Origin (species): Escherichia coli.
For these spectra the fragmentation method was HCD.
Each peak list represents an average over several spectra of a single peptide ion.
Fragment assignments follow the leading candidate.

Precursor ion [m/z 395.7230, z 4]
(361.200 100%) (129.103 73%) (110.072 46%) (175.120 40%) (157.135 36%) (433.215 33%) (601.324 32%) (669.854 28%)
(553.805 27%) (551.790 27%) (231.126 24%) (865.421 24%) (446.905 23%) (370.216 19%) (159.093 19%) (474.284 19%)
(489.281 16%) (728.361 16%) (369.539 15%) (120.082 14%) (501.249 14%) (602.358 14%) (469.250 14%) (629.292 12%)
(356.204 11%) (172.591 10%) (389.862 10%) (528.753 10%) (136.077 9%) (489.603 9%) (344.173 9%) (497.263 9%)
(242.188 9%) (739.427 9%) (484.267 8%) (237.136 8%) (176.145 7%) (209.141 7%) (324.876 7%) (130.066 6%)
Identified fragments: y1 +R = 175.120, y2 +W = 361.200, y3 +I = 474.284, y8 2+ = 551.790, y9 2+ +V = 601.324, y10 2+ +H = 669.854, y10 3+ = 446.905, y11 3+ +K = 489.603, b2 +LK = 242.188, b9 2+ = 553.805, b9 3+ = 369.539, y2-NH3 = 344.173, y2-NH3 2+ = 172.591, HV-CO internal = 209.141, HV internal = 237.136, Imm-H = 110.072, Imm-W = 159.093
Sequences that fit:
#1 LKHVVREEDIWR	firm
Elemental formula: C71H114N22O19
Share of listed intensity explained: 52%
Cleavages seen: 7 of 11